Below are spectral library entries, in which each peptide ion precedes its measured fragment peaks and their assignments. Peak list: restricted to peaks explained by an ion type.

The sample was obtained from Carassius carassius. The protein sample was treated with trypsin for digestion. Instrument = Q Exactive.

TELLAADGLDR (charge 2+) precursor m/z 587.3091
158.093 [11] "y1-NH3";
175.119 [81] "y1";
199.180 [60] "int LL-CO";
203.102 [174] "a2";
213.087 [20] "b2-H2O";
227.175 [48] "int LL";
231.097 [510] "b2";
344.181 [266] "b3";
460.250 [264] "y4";
575.278 [128] "y5";
646.313 [373] "y6";
717.350 [1000] "y7";
830.437 [623] "y8";
943.519 [505] "y9"
Match probability: 0.99